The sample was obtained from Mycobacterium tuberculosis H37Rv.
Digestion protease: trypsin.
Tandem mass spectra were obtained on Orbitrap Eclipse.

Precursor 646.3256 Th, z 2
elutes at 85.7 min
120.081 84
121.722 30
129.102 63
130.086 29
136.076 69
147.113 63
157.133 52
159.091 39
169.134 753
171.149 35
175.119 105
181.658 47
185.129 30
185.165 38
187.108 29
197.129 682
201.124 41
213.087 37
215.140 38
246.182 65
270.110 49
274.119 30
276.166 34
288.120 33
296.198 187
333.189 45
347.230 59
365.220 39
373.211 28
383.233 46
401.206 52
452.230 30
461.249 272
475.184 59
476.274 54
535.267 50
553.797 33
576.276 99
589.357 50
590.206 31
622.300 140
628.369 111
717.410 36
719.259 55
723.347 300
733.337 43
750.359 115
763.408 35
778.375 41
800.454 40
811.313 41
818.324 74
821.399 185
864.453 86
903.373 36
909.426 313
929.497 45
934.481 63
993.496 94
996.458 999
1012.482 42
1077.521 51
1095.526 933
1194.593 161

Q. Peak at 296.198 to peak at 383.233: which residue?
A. Between the peaks lies a gap of 87.035, matching serine (S), for which the residue mass is 87.032.

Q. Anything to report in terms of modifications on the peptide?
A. No, nothing to report.

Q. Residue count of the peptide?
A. 11 residues in total.

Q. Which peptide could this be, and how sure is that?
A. PVVSWFDQGTR
Probability: 99%

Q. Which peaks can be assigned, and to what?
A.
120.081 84 immonium F
121.722 30 n/a
129.102 63 n/a
130.086 29 n/a
136.076 69 n/a
147.113 63 n/a
157.133 52 n/a
159.091 39 immonium W
169.134 753 a2
171.149 35 n/a
175.119 105 y1
181.658 47 n/a
185.129 30 n/a
185.165 38 n/a
187.108 29 int VS
197.129 682 b2
201.124 41 n/a
213.087 37 n/a
215.140 38 n/a
246.182 65 n/a
270.110 49 n/a
274.119 30 int SW
276.166 34 y2
288.120 33 n/a
296.198 187 b3
333.189 45 y3
347.230 59 n/a
365.220 39 b4-18
373.211 28 n/a
383.233 46 b4
401.206 52 n/a
452.230 30 n/a
461.249 272 y4
475.184 59 n/a
476.274 54 n/a
535.267 50 n/a
553.797 33 n/a
576.276 99 y5
589.357 50 n/a
590.206 31 n/a
622.300 140 n/a
628.369 111 n/a
717.410 36 n/a
719.259 55 n/a
723.347 300 y6
733.337 43 n/a
750.359 115 n/a
763.408 35 n/a
778.375 41 n/a
800.454 40 n/a
811.313 41 n/a
818.324 74 n/a
821.399 185 n/a
864.453 86 n/a
903.373 36 n/a
909.426 313 y7
929.497 45 n/a
934.481 63 n/a
993.496 94 n/a
996.458 999 y8
1012.482 42 n/a
1077.521 51 y9-18
1095.526 933 y9
1194.593 161 y10

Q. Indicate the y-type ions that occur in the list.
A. y1, y2, y3, y4, y5, y6, y7, y8, y9 and y10.

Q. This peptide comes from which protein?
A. Protein RecA (recA, P9WHJ3), residues 295 to 305.